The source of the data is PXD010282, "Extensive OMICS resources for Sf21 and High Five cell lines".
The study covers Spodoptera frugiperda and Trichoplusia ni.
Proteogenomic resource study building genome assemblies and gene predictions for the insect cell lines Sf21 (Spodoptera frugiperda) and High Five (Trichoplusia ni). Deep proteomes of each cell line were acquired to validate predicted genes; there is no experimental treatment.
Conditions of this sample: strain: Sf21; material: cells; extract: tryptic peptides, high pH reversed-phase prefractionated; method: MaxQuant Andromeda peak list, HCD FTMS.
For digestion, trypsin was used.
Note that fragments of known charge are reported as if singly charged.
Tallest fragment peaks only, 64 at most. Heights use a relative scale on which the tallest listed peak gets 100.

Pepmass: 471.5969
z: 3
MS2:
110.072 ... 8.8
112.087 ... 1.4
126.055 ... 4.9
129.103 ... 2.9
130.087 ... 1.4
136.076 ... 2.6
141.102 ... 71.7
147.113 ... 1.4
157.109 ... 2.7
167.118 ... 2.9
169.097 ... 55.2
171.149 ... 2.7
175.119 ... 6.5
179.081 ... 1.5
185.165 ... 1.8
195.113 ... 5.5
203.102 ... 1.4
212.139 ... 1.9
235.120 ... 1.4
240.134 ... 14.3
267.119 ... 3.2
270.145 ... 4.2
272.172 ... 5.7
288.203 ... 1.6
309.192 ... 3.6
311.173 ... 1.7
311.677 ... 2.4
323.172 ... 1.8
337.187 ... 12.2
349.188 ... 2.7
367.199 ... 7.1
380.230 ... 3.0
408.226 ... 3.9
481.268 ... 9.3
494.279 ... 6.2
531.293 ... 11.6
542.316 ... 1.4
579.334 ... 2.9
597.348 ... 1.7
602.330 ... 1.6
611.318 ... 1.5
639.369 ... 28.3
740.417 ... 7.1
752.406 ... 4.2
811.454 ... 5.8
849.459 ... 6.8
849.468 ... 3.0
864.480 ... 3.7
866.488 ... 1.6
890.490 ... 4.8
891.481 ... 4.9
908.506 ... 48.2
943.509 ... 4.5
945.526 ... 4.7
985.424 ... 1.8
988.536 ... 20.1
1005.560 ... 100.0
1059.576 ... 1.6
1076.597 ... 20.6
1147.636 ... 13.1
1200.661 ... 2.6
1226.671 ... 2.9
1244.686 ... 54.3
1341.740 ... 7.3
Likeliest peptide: APPAAPPATPGGRPR
Probability: 99%
Runners-up: -
Chemical formula: C62H101N21O17
Calculated monoisotopic mass: 1411.7684 Da
Precursor mass error: +0.3 ppm
Explained intensity: 86%
Backbone bonds with an ion: 12 of 14
Neutral mass: 1411.769 Da
Marked peaks: imm(R-NH3) (112.09); a_2 (141.10); y_1-H2O (157.11); PP-CO internal (167.12); b_2 (169.10); y_1 (175.12); PP internal (195.11); PAA internal (240.13); PAT internal (270.15); y_2 (272.17); a_4 (309.19); y_6-NH3++ (311.68); b_4 (337.19); PPAT internal (367.20); a_5 (380.23); b_5 (408.23); y_10-H2O++ (494.28); PPAAPP internal (531.29); y_5 (542.32); b_7 (602.33); b_14-NH3++ (611.32); y_6 (639.37); y_7 (740.42); y_8 (811.45); y_9-H2O (890.49); y_9-NH3 (891.48); y_9 (908.51); y_10-NH3 (988.54); y_10 (1005.56); y_11-NH3 (1059.58); y_11 (1076.60); y_12 (1147.64); y_13-H2O (1226.67); y_13 (1244.69); y_14 (1341.74)